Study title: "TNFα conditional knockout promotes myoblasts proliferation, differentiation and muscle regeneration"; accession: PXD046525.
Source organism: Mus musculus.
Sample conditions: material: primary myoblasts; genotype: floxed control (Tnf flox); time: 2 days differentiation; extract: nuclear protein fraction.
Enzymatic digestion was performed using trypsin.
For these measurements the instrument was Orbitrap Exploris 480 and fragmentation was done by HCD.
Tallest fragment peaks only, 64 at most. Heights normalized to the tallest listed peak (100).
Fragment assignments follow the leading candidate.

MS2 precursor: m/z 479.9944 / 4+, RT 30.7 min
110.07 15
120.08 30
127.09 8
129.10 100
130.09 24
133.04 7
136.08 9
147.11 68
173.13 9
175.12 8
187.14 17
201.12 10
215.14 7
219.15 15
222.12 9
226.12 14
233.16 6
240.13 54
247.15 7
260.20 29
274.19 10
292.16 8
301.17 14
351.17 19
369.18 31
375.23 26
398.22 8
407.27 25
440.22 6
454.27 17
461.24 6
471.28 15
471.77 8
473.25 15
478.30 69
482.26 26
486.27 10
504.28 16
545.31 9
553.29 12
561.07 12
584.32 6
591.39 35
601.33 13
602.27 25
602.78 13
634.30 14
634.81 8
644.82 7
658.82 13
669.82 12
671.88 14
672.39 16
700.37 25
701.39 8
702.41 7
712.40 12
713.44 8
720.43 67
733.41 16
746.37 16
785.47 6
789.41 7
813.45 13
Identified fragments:
y1: 175.12
y2: 274.19
y3: 375.23
y4: 504.28
y5: 601.33
y5 2+: 301.17
b3: 398.22
b5: 584.32
b10 2+: 602.27
b11 2+: 658.82
y4-H2O: 486.27
y5-H2O 2+: 292.16
a2: 233.16
Imm-H: 110.07
Imm-F: 120.08
Imm-C(cam): 133.04
Best candidate: LFHSVC(+57.02)ESKDLPETVR
How sure: 99%
Modifications: carbamidomethylation on C6
Theoretical neutral mass: 1915.9462 Da
Mass error: +1.2 ppm
Share of listed intensity explained: 18%
Bonds covered: 8 of 15
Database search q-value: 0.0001
From protein: N-alpha-acetyltransferase 15, NatA auxiliary subunit (Naa15, Q80UM3)
Stretches of unproven order: L1-H3, S4-V5, C6-D10